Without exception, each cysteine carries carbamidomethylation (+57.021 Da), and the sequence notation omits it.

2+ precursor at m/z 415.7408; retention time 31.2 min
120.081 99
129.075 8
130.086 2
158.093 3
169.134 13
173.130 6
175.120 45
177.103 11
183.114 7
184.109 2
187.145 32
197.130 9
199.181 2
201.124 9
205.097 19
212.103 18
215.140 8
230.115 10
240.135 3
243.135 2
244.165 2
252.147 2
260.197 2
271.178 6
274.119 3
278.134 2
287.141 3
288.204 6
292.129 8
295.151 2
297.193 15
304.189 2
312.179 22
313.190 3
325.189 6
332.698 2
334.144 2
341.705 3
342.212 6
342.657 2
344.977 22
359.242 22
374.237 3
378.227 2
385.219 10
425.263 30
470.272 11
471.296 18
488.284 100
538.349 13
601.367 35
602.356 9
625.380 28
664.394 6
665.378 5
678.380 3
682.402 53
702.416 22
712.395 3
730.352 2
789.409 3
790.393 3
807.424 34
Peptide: GATIEALR
Probability correct: 99%
Mods: none
Mass error: +1.5 ppm
Order not shown by the fragments: G1-A2
Annotated peaks: 488.284 [y4], 175.120 [y1], 601.367 [y5], 702.416 [y6], 359.242 [y3], 212.103 [b3-H2O], 470.272 [y4-H2O], 230.115 [b3], 288.204 [y2], 342.212 [y3-NH3], 325.189 [b4-H2O], 271.178 [y2-NH3], 158.093 [y1-NH3], 378.227 [y7-H2O²⁺]

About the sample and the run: The sample derives from Brucella abortus. The digestion used trypsin. Instrument used: Q Exactive.